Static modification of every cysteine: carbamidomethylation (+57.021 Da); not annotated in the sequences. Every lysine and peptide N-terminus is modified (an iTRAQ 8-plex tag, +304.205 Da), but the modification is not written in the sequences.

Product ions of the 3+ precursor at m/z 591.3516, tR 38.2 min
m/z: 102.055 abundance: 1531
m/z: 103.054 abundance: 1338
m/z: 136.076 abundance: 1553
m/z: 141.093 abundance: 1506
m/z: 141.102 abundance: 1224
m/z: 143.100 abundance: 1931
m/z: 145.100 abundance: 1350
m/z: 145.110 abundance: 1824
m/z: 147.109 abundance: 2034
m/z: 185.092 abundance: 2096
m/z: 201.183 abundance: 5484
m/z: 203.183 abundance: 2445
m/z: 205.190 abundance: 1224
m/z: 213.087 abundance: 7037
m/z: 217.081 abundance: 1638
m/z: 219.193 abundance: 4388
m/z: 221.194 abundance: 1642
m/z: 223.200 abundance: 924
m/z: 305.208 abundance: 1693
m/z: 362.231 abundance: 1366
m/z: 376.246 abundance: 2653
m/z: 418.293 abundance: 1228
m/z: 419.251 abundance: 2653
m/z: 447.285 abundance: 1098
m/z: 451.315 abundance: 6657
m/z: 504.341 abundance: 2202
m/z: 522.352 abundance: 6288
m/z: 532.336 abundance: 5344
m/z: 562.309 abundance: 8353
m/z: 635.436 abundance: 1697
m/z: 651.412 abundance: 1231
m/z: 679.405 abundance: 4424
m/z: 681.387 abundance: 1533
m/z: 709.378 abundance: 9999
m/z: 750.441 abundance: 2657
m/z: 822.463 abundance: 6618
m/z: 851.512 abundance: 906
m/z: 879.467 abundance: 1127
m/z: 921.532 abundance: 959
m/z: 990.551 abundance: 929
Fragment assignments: SQ[Deamidated] internal = 217.081 | b1 = 376.246 | b2 = 447.285 | y1 = 451.315 | y2-H2O = 504.341 | y2 = 522.352 | y7 2+ = 532.336 | b3 = 562.309 | y3 = 635.436 | a4 = 681.387 | b4 = 709.378 | b5 = 822.463 | y5 = 851.512 | b6 = 921.532 | b7-H2O = 990.551
Top candidate: AADFLVSQ[Deamidated]IAK (strong)
Mods: deamidation on Q8 | Elemental formula: C67[13C]14H134N18[15N]2O23 | Precursor error: -0.6 ppm | Bonds covered: 9 of 10 | Source protein: Chaperonin GroEL (groEL1, B0JUI2) | Location: 122-132 | Order not fixed by the main ion series: S7-Q8

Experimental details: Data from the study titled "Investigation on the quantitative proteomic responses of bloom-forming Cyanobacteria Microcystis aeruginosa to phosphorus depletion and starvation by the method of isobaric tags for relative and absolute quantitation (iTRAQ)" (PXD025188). The sample analysed here came from Microcystis aeruginosa. Sample details: strain: FACHB-905; material: cells; medium: BG-11 with varied phosphorus; time: 7 days; mixed conditions: phosphorus 5.4 mg/L (2 replicates), 0.054 mg/L (3 replicates), 0 mg/L (3 replicates); fraction: SCX fraction 5. Proteins were subjected to digestion with trypsin. Run on Q Exactive HF, fragmented with HCD.